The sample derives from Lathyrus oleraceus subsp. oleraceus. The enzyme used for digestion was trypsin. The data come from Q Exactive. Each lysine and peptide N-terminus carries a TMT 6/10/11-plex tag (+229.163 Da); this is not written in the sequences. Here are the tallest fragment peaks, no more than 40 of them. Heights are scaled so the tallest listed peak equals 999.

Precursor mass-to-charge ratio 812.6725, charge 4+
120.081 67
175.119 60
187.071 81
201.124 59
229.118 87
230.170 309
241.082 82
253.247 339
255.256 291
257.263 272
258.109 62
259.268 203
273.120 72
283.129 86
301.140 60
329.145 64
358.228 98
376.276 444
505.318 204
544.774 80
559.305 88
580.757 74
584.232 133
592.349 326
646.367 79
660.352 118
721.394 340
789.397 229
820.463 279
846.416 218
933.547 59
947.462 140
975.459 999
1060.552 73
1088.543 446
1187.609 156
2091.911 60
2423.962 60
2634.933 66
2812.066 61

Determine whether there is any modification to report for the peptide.
The answer is no.

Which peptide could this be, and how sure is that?
QSNTEGELVQEASNAVVEEAIVESEK (prob. 99%)

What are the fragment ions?
376.276 y1
505.318 y2
592.349 y3
721.394 y4
820.463 y5
933.547 y6
358.228 b1
559.305 b3
660.352 b4
789.397 b5
846.416 b6
975.459 b7
1088.543 b8
1187.609 b9
947.462 a7
1060.552 a8
187.071 EG internal
201.124 VE-28 internal
229.118 VE internal
258.109 QE internal
273.120 ASN internal
329.145 QEA internal
230.170 whole tag

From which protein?
MBD domain-containing protein (KIW84_077030, A0A9D5A341, Pisum sativum), residues 478 to 503.

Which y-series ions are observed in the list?
y1, y2, y3, y4, y5 and y6.